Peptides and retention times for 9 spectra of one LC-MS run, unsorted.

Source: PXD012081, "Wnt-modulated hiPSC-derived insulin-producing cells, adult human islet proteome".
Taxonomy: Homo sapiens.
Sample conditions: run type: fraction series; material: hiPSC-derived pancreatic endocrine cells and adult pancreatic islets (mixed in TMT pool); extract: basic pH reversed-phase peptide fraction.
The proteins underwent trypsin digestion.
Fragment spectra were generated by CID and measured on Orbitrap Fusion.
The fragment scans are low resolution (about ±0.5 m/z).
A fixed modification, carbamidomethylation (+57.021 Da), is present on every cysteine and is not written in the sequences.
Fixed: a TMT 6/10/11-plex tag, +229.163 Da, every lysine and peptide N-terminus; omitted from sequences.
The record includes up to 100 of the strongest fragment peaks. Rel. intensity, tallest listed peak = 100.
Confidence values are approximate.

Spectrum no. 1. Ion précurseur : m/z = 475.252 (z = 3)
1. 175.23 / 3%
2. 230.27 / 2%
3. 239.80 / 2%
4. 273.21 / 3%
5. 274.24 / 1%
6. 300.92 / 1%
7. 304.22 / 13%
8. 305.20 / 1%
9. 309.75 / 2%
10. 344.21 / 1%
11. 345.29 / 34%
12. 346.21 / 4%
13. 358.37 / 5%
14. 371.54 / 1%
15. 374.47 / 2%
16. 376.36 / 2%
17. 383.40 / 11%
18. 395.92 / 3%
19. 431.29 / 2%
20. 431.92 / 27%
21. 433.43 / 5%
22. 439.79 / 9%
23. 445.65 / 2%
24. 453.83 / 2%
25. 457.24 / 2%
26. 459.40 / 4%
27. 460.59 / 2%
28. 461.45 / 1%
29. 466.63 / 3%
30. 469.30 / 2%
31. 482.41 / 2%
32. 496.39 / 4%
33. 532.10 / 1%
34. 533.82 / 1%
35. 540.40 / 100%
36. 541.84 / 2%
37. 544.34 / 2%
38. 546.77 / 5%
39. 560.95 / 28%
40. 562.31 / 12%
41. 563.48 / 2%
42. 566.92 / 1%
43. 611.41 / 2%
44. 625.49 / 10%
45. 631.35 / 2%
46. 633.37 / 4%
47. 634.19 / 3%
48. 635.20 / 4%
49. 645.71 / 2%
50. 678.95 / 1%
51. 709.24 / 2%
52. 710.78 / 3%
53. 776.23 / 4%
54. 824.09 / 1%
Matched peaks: 175.23 = y1, 304.22 = y2, 433.43 = y3, 540.40 = y8 2+, 345.29 = b1, 358.37 = b4 2+, 439.79 = b5 2+, 496.39 = b6 2+, 560.95 = b7 2+, 625.49 = b8 2+
Suggested sequence: DVRDYLEER [99%]
Elution time: 39.1 minutes

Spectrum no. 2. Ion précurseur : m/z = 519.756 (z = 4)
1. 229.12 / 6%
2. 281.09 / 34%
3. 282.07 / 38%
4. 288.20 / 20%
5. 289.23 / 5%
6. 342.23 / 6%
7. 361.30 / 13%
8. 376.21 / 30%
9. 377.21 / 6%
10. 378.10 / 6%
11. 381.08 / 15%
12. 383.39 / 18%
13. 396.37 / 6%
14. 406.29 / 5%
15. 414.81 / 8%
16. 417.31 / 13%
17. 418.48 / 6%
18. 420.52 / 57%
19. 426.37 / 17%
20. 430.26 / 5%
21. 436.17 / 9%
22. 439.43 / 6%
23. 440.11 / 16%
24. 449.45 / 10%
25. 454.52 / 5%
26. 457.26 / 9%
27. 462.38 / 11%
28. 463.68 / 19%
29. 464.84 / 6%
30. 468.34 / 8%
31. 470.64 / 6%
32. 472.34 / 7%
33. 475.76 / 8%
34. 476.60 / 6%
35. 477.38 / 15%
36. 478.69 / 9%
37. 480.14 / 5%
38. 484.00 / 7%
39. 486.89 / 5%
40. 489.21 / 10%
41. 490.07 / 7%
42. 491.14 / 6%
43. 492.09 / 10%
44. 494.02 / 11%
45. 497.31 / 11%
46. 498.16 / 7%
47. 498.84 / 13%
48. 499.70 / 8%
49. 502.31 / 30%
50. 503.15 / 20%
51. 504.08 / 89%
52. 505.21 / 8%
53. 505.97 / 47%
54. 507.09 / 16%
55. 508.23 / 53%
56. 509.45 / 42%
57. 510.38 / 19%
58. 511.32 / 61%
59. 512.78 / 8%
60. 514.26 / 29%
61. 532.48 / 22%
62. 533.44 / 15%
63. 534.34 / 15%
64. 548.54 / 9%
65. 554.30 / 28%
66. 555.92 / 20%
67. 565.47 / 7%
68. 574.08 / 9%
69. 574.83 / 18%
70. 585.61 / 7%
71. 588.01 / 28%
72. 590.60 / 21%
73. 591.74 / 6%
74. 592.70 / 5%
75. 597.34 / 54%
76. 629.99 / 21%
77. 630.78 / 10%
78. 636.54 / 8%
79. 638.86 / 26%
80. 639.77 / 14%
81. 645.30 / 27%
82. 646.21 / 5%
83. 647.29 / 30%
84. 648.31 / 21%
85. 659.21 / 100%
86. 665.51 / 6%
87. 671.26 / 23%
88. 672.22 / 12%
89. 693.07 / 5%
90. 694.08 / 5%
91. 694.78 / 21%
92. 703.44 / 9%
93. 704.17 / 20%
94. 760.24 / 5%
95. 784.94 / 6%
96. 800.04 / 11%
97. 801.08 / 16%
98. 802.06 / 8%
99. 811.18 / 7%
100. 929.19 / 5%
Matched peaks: 288.20 = y2, 417.31 = y3, 647.29 = y5, 449.45 = y7 2+, 505.97 = y8 2+, 638.86 = y10 2+, 703.44 = y11 2+, 784.94 = y12 2+, 508.23 = b2, 671.26 = b3, 659.21 = b8 2+, 597.34 = b12 3+, 514.26 = y4-H2O, 672.22 = b3 13C
Suggested sequence: MFYEEHLHLDDEIR [99%]
Elution time: 92.4 minutes

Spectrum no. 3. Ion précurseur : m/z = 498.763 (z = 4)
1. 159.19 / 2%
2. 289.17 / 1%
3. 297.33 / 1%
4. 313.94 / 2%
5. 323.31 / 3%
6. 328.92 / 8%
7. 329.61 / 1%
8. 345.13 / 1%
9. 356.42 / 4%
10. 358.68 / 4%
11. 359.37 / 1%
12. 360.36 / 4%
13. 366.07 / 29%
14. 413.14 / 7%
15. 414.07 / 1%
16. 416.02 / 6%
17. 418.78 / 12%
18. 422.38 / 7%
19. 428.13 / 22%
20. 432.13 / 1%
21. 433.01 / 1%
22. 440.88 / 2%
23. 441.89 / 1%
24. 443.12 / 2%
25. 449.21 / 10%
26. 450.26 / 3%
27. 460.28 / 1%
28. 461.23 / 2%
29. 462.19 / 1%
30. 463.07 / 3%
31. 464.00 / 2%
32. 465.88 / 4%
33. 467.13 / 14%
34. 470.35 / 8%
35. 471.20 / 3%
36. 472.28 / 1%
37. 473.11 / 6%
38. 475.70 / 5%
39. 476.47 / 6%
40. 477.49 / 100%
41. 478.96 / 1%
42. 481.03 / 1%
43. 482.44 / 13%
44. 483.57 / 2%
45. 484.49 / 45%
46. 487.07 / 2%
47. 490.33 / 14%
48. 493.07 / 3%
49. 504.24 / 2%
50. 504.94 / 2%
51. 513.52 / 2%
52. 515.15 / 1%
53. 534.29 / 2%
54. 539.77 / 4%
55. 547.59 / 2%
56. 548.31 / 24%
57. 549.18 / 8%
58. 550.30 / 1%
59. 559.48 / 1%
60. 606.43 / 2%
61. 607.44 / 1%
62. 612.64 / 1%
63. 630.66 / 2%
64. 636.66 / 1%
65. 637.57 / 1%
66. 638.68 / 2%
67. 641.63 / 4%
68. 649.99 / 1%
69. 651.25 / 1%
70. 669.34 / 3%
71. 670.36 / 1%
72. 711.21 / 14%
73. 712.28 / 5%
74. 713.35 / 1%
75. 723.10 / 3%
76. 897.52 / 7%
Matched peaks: 449.21 = y3, 548.31 = y4, 711.21 = y5, 356.42 = y5 2+, 897.52 = y6, 513.52 = y7 2+, 484.49 = b4 2+, 366.07 = b5 3+, 641.63 = b6 2+, 428.13 = b6 3+, 723.10 = b7 2+, 482.44 = b7 3+, 450.26 = y3 13C, 549.18 = y4 13C, 712.28 = y5 13C
Suggested sequence: KENHQWYVCNR [99%]
Elution time: 21.5 minutes

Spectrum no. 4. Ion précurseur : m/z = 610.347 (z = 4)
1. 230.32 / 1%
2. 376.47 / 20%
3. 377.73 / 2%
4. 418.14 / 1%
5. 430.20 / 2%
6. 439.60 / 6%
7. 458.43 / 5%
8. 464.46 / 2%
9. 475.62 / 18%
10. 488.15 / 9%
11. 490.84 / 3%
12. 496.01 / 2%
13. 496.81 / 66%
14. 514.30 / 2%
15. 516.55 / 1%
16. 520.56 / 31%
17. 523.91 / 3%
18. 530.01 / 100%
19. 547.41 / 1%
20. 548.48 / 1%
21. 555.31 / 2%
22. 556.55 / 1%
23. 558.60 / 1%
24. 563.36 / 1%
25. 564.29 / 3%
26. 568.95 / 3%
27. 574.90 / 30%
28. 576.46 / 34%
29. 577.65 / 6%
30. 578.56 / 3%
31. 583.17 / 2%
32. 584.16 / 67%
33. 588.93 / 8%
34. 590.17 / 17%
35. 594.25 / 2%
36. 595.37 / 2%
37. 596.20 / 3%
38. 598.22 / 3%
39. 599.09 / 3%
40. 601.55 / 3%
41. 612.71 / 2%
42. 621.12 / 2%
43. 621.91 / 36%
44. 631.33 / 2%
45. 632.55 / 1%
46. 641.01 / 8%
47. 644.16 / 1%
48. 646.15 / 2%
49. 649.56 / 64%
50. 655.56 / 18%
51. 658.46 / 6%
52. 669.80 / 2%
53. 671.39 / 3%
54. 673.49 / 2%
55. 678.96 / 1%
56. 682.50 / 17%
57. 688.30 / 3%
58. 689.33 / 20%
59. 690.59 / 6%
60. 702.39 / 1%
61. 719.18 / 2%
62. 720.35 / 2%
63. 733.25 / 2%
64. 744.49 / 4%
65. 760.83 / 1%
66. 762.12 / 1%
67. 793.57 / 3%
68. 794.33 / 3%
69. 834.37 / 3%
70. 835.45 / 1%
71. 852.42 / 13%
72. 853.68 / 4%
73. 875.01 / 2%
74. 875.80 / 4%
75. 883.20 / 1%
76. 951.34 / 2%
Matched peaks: 376.47 = y1, 475.62 = y2, 576.46 = y3, 689.33 = y4, 852.42 = y5, 733.25 = y11 2+, 488.15 = b6 2+, 590.17 = b8 2+, 658.46 = b9 2+, 744.49 = b11 2+, 496.81 = b11 3+, 530.01 = b12 3+, 875.80 = b13 2+, 584.16 = b13 3+, 655.56 = b15 3+, 621.91 = b14 3+ or y9-H2O 2+, 649.56 = b9-H2O 2+ or b15-H2O 3+, 577.65 = y3 13C
Suggested sequence: KGSAGDGFHGDVYLTVK [99%]
Elution time: 66.6 minutes

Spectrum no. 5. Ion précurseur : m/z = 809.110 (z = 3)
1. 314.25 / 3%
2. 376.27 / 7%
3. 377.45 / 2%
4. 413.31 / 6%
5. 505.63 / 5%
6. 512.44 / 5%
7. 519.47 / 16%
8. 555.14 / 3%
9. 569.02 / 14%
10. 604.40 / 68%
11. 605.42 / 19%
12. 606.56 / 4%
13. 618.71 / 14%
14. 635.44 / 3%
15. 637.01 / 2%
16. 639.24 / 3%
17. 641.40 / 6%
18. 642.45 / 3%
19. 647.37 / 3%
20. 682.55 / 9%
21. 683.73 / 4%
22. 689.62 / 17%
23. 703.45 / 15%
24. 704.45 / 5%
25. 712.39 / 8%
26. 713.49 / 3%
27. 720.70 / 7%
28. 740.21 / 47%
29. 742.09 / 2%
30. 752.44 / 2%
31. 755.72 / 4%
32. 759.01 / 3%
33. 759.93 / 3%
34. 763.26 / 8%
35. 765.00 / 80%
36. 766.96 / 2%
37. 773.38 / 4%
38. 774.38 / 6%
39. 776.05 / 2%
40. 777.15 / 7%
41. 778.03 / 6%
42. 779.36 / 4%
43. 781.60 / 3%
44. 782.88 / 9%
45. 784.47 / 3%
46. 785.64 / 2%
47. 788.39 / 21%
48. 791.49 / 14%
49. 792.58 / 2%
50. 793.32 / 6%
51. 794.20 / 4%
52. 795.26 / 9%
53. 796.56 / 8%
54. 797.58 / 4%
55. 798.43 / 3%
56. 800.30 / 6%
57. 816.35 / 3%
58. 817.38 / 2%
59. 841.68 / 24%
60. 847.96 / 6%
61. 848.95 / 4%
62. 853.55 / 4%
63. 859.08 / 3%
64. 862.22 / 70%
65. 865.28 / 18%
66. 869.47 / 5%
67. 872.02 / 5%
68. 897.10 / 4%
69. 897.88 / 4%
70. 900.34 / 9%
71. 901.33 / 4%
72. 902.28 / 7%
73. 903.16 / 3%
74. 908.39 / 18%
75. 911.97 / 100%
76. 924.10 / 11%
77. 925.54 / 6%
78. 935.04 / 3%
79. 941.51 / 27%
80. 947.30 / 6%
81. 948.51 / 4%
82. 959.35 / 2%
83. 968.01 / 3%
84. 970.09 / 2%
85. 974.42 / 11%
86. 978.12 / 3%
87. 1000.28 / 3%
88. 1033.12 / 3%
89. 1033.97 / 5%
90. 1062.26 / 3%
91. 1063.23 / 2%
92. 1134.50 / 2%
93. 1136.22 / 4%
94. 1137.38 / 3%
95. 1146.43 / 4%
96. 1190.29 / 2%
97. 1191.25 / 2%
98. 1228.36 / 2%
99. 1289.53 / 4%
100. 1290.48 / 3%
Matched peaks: 376.27 = y1, 604.40 = y3, 703.45 = y4, 635.44 = b3, 900.34 = b5, 519.47 = b6 2+, 569.02 = b7 2+, 618.71 = b8 2+, 682.55 = b9 2+, 740.21 = b10 2+, 862.22 = b12 2+, 911.97 = b13 2+, 796.56 = b11-H2O 2+, 377.45 = y1 13C, 605.42 = y3 13C, 704.45 = y4 13C, 901.33 = b5 13C
Suggested sequence: LYEQHHVVQDMLVPMK [99%]
Elution time: 108.4 minutes

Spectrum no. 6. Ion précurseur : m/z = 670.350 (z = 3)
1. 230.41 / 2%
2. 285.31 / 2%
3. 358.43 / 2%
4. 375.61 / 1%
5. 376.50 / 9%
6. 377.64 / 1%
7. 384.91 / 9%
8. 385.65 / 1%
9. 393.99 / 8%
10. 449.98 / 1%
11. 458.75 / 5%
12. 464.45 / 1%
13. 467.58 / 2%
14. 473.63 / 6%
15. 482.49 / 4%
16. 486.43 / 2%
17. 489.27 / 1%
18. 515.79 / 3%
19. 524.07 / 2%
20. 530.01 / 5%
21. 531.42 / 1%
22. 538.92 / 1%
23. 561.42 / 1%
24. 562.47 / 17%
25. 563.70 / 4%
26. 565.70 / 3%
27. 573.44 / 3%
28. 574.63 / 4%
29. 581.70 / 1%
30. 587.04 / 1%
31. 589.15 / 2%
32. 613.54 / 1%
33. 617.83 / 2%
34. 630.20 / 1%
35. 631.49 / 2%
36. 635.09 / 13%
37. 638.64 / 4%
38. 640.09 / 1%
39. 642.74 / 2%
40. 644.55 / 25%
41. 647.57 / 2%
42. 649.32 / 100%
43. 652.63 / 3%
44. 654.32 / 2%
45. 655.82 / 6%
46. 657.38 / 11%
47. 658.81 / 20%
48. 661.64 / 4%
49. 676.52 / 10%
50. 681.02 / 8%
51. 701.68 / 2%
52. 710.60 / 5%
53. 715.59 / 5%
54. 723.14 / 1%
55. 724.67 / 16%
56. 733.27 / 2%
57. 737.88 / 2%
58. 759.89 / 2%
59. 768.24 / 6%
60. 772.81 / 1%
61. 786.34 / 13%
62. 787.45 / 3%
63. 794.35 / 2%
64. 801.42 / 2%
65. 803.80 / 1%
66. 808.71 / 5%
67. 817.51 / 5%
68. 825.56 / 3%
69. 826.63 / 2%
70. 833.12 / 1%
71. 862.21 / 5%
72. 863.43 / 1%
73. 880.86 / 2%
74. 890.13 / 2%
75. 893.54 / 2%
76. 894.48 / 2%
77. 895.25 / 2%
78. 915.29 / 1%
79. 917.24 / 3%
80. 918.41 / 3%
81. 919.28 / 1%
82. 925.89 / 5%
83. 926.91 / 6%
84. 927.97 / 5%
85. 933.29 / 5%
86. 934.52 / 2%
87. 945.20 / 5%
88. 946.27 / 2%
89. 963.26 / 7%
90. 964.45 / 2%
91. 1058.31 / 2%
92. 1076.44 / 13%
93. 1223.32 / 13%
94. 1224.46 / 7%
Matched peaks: 562.47 = y2, 649.32 = y3, 786.34 = y4, 393.99 = y4 2+, 933.29 = y5, 733.27 = b4, 862.21 = b5, 963.26 = b6, 1076.44 = b7, 1223.32 = b8, 681.02 = b9 2+, 724.67 = b10 2+, 768.24 = y4-H2O, 787.45 = y4 13C, 964.45 = b6 13C, 1224.46 = b8 13C
Suggested sequence: QQSCETLFHSWK [99%]
Elution time: 66.1 minutes

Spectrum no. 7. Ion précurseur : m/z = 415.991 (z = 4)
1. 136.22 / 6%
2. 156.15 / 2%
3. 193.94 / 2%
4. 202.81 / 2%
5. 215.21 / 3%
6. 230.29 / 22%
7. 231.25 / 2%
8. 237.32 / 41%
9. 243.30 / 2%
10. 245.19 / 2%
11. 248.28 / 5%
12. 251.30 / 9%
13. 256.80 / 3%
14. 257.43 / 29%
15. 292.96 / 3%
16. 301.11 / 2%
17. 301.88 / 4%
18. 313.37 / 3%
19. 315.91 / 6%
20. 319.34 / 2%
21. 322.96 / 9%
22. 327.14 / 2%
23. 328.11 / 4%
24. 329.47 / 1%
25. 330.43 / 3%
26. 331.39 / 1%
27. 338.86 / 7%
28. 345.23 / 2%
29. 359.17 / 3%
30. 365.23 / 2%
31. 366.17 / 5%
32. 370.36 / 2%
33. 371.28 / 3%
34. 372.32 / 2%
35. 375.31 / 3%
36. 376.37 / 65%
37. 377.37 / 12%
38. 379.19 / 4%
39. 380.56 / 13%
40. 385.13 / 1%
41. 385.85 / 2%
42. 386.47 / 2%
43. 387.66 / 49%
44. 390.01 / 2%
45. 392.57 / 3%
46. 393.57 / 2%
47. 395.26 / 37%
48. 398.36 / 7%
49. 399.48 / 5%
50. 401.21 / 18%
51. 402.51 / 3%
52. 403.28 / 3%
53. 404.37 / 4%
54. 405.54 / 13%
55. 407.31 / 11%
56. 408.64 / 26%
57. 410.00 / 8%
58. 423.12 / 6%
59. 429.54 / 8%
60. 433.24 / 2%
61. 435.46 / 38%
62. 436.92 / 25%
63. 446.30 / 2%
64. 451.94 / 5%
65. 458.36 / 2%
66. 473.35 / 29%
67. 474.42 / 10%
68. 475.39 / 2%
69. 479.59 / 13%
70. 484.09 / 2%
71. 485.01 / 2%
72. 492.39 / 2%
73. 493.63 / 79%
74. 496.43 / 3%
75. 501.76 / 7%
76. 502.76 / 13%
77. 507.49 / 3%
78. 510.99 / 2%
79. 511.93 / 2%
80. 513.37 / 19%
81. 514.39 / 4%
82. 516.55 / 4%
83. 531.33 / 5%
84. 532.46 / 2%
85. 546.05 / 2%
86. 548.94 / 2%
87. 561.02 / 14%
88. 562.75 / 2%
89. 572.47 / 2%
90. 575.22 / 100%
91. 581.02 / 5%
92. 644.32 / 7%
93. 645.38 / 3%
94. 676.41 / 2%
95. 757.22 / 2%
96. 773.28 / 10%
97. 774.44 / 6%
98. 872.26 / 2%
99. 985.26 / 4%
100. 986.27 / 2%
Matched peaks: 376.37 = y1, 513.37 = y2, 257.43 = y2 2+, 676.41 = y3, 395.26 = y4 2+, 451.94 = y5 2+, 516.55 = y6 2+, 581.02 = y7 2+, 387.66 = y7 3+, 251.30 = b2 2+, 380.56 = b4 2+, 436.92 = b5 2+, 493.63 = b6 2+, 575.22 = b7 2+, 429.54 = b8 3+, 473.35 = a2, 136.22 = imm. Y, 377.37 = y1 13C, 514.39 = y2 13C
Suggested sequence: RDEELIYHK [99%]
Elution time: 29.6 minutes

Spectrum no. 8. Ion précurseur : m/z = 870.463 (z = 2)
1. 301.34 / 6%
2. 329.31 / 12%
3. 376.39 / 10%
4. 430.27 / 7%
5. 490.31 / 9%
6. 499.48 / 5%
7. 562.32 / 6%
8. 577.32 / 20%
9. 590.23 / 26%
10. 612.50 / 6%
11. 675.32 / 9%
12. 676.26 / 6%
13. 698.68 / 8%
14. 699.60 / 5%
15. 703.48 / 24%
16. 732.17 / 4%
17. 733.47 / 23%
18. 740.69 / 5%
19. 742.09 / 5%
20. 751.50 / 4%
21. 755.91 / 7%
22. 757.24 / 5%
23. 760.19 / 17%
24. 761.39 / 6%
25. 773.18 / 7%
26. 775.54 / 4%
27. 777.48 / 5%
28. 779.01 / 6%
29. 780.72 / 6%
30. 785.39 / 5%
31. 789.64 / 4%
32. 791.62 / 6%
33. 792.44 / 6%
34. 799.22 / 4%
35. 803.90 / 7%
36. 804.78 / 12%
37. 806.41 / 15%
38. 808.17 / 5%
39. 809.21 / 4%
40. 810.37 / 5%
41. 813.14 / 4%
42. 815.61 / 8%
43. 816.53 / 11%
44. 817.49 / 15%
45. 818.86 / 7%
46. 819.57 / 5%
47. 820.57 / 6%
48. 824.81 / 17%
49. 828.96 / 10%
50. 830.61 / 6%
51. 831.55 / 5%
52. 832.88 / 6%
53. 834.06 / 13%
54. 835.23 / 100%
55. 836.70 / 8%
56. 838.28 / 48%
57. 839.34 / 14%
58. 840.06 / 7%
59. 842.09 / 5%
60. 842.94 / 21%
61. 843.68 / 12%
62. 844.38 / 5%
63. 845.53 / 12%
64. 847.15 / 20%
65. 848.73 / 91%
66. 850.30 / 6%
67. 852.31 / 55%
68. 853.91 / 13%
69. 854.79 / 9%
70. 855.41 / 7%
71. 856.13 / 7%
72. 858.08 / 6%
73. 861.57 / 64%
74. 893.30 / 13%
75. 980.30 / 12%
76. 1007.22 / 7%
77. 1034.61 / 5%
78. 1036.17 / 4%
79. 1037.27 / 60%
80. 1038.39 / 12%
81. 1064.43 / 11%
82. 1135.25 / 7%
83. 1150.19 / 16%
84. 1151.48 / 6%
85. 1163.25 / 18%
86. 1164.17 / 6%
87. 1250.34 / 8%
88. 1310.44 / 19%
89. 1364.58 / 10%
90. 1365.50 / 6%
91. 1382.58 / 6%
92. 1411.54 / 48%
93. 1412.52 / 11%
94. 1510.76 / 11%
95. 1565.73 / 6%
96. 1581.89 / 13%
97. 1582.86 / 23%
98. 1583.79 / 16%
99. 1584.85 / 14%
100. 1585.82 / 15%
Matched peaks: 490.31 = y2, 577.32 = y3, 733.47 = y5, 893.30 = y6, 980.30 = y7, 1037.27 = y8, 1150.19 = y9, 1310.44 = y10, 1411.54 = y11, 430.27 = b2, 590.23 = b3, 760.19 = b5, 847.15 = b6, 1007.22 = b7, 1064.43 = b8, 1163.25 = b9, 1250.34 = b10, 1364.58 = b11, 742.09 = b5-H2O, 675.32 = a4, 732.17 = a5, 861.57 = precursor-H2O 2+, 761.39 = b5 13C, 1038.39 = y8 13C, 1164.17 = b9 13C, 1365.50 = b11 13C, 1412.52 = y11 13C
Suggested sequence: VTCIGSCGVSNK [99%]
Elution time: 42.1 minutes

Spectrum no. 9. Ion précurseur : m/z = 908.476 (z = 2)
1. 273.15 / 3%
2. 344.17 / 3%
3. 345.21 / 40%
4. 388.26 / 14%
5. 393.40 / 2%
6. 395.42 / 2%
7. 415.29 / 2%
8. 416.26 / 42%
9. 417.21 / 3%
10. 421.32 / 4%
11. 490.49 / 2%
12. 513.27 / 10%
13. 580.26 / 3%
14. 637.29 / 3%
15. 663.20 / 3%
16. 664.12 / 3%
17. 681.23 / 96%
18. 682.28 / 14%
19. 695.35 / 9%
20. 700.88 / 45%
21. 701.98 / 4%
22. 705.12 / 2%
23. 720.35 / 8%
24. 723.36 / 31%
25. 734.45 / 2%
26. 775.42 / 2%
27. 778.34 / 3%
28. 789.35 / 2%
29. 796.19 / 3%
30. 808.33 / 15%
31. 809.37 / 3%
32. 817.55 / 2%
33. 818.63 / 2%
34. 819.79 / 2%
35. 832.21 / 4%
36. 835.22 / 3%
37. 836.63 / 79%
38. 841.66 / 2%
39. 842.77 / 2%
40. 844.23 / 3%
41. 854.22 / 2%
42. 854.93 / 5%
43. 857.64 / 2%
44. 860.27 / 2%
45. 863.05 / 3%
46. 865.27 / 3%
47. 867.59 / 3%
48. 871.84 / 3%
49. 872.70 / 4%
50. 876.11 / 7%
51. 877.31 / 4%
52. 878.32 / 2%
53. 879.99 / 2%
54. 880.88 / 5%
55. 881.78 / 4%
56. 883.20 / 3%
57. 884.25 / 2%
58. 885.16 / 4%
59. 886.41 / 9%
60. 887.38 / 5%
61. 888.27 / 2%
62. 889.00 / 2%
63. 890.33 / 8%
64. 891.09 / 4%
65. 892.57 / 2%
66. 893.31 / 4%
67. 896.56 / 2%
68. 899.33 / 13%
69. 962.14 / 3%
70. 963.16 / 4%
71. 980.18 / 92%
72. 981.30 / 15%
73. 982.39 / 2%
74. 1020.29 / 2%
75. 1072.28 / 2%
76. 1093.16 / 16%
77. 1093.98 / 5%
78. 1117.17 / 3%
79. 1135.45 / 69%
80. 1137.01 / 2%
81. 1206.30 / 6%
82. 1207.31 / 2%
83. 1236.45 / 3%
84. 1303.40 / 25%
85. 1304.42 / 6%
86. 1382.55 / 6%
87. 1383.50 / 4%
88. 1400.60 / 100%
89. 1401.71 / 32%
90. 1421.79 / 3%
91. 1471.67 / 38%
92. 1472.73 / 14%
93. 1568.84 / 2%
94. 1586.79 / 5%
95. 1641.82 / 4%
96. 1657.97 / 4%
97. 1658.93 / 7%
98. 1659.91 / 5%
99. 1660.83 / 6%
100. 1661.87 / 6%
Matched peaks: 580.26 = y5, 681.23 = y6, 796.19 = y7, 883.20 = y8, 980.18 = y9, 1093.16 = y10, 1303.40 = y12, 1400.60 = y13, 700.88 = y13 2+, 1471.67 = y14, 345.21 = b1, 416.26 = b2, 513.27 = b3, 723.36 = b5, 836.63 = b6, 1135.45 = b9, 1236.45 = b10, 1421.79 = b12, 1641.82 = b14, 663.20 = y6-H2O, 778.34 = y7-H2O, 865.27 = y8-H2O, 1382.55 = y13-H2O, 388.26 = a2, 695.35 = a5, 808.33 = a6, 899.33 = precursor-H2O 2+, 417.21 = b2 13C, 682.28 = y6 13C, 884.25 = y8 13C, 981.30 = y9 13C, 1093.98 = y10 13C, 1304.42 = y12 13C, 1383.50 = y13-H2O 13C, 1401.71 = y13 13C, 1472.73 = y14 13C
Suggested sequence: DAPPLLPSDTGQGYR [99%]
Elution time: 66.0 minutes